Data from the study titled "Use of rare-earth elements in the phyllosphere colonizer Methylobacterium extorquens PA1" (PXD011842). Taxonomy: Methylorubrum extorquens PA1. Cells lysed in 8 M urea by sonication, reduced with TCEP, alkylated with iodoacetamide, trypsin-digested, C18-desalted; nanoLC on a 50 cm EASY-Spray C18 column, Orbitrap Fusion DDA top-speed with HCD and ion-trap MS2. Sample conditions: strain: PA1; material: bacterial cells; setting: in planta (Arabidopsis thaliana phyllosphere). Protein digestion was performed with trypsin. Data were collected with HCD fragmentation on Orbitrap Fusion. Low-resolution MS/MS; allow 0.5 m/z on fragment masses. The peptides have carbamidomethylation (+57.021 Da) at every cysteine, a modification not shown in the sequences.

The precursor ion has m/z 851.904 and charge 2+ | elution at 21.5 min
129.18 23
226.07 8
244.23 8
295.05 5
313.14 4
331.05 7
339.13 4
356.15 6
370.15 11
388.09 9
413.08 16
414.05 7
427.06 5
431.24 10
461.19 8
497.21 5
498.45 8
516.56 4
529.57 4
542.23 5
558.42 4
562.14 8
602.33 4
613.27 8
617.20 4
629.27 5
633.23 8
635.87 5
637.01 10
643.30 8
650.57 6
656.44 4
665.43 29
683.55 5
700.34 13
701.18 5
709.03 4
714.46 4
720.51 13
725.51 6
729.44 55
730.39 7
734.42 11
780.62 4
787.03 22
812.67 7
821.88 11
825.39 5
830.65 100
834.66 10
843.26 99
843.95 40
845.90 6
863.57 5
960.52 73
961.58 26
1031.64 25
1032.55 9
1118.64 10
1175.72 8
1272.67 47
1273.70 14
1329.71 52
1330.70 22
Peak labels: 461.19 is y4, 633.23 is y6, 734.42 is y7, 863.57 is y8, 960.52 is y9, 1031.64 is y10, 1118.64 is y11, 1175.72 is y12, 1272.67 is y13, 637.01 is y13²⁺, 1329.71 is y14, 665.43 is y14²⁺, 729.44 is y15²⁺, 787.03 is y16²⁺, 431.24 is b4, 720.51 is y15-H2O²⁺, 356.15 is b3-H2O, 413.08 is b4-H2O, 725.51 is b8-H2O, 843.26 is parent-H2O²⁺, 961.58 is y9 isotope, 1032.55 is y10 isotope, 1273.70 is y13 isotope, 1330.70 is y14 isotope
Best hit: [Carbamyl]-SDKGPGSAPETATTQGR
Match confidence: moderate
Could also be: n/a